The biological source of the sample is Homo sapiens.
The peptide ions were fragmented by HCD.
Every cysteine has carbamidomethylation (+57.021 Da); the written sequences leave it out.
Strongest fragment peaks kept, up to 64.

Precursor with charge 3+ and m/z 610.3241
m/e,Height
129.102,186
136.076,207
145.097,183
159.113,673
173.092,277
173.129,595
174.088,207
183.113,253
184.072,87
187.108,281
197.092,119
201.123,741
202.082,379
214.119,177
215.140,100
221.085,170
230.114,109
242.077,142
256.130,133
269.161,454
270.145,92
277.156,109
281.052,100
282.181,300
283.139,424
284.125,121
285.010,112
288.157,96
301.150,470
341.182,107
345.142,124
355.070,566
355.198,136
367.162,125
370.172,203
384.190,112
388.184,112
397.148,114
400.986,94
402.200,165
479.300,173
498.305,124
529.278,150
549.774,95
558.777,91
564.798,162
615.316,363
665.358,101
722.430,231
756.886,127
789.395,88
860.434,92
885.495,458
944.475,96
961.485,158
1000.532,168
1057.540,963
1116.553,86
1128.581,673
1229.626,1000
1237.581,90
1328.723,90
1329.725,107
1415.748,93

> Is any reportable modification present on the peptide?
The answer is no.

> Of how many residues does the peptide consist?
Its length is 17 residues.

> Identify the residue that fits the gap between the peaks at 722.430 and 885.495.
The gap equals 163.065 and corresponds to tyrosine (Y), which has a residue mass of 163.063.

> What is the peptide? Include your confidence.
LSVNSVTAGDYSRPLHI 99%

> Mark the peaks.
  269.161 y2+
  479.300 y4+
  722.430 y6+
  885.495 y7+
  1000.532 y8+
  1057.540 y9+
  529.278 y9++
  1128.581 y10+
  564.798 y10++
  1229.626 y11+
  615.316 y11++
  1415.748 y13+
  201.123 b2+
  944.475 b10+
  756.886 y14-NH3++
  183.113 b2-H2O+
  282.181 b3-H2O+
  173.129 a2+
  145.097 internal TA-CO
  159.113 internal SV-CO
  173.092 internal TA
  174.088 internal NS-CO
  184.072 internal NS-H2O
  187.108 internal SV
  202.082 internal NS
  214.119 internal VN
  230.114 internal TAG
  270.145 internal SVT-H2O
  283.139 internal SVN-H2O
  288.157 internal SVT
  301.150 internal SVN
  345.142 internal TAGD
  388.184 internal SVNS
  402.200 internal NSVT
  136.076 Imm-Y

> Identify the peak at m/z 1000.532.
For m/z 1000.532, the assignment is y8+: the last 8 residues (DYSRPLHI), charge 1+.

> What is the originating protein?
Translin (TSN, Q15631), residues 154 to 170.

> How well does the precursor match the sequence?
With a calculated m/z of 610.3232, the error comes to +1.4 ppm.

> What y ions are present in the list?
y2, y4, y6, y7, y8, y9, y10, y11 and y13.